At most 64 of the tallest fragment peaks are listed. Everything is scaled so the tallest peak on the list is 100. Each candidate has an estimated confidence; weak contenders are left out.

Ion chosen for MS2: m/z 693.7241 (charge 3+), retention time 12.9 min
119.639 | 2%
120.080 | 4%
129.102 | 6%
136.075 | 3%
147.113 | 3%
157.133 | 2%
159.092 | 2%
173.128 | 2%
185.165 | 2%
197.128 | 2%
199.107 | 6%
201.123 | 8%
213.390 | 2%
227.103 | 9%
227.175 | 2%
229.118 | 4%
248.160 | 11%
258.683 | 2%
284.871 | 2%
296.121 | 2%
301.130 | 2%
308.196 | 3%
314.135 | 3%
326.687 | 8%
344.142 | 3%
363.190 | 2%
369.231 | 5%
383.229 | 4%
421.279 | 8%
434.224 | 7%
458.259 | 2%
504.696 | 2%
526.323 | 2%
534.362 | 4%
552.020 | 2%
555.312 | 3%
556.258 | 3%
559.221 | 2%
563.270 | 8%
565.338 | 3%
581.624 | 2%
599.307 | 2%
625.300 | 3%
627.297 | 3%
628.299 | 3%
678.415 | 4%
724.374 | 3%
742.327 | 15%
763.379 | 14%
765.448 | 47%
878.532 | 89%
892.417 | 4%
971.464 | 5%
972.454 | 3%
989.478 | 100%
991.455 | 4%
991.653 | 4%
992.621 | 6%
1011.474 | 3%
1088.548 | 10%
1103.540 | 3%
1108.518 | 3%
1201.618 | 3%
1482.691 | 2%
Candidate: SLKEPPIIIVPESLEADTK (prob. 99%)
Mods: none; Mass error: -0.3 ppm; Matched intensity: 79%; Backbone bonds with an ion: 15 of 18; Stretches of unproven order: S1-L2, K3-E4, S13-L14
What each peak is: 147.11 y(1) | 248.16 y(2) | 363.19 y(3) | 434.22 y(4) | 563.27 y(5) | 763.38 y(7) | 892.42 y(8) | 989.48 y(9) | 1088.55 y(10) | 1201.62 y(11) | 201.12 b(2) | 458.26 b(4) | 555.31 b(5) | 326.69 b(6)²⁺ | 765.45 b(7) | 383.23 b(7)²⁺ | 878.53 b(8) | 129.10 y(1)-H2O | 971.46 y(9)-H2O | 972.45 y(9)-NH3 | 173.13 a(2) | 197.13 VP internal | 199.11 EP-CO internal | 227.10 EP internal | 227.18 II internal | 296.12 PES-H2O internal | 308.20 PPI internal | 314.14 PES internal | 421.28 PPII internal | 534.36 PPIII internal | 556.26 PESLE internal | 627.30 PESLEA internal

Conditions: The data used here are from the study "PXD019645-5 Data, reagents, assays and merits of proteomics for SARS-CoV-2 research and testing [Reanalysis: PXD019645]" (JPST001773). The digestion used trypsin. Data acquired on Orbitrap Fusion Lumos.